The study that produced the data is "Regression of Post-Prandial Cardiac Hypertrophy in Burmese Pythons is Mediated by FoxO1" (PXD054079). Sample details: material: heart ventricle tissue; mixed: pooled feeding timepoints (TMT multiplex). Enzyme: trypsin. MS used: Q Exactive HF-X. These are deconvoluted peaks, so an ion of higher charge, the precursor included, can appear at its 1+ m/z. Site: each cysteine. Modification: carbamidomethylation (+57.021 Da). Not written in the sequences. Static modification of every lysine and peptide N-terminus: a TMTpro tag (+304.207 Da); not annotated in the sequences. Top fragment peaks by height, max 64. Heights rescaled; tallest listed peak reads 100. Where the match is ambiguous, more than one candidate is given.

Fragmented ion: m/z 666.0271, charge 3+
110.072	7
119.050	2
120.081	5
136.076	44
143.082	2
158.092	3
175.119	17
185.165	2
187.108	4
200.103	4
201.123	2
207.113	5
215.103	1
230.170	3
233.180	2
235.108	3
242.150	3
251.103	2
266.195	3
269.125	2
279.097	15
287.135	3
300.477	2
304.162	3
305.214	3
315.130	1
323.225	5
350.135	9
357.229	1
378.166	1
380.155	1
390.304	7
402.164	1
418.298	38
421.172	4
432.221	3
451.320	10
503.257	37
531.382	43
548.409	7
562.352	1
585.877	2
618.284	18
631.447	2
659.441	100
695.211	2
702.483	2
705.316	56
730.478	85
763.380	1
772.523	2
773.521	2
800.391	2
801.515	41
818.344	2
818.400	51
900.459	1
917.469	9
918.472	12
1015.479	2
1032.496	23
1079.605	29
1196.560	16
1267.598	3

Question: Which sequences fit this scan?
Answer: LIQAAYDVLSDAQER
Chance of being right: 0.99

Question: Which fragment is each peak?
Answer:
136.076 → imm(Y)
143.082 → int AA
158.092 → y1-NH3
175.119 → y1
187.108 → int DV-CO
200.103 → int QA
201.123 → int LS
207.113 → int AY-CO
215.103 → int DV
235.108 → int AY
242.150 → int IQ
251.103 → int YD-CO
279.097 → int YD
287.135 → y2-NH3
304.162 → y2
305.214 → cleaved tag
315.130 → int DAQ
350.135 → int AYD
378.166 → int YDV
390.304 → a1
402.164 → int SDAQ
418.298 → b1
421.172 → int AAYD
432.221 → y3
503.257 → y4
531.382 → b2
618.284 → y5
631.447 → a3
659.441 → b3
702.483 → a4
705.316 → y6
730.478 → b4
773.521 → a5
800.391 → y7-H2O
801.515 → b5
818.400 → y7
917.469 → y8
1032.496 → y9
1079.605 → b7

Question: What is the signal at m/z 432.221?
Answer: The peak at m/z 432.221 is y3: the last 3 residues (QER), charge 1+.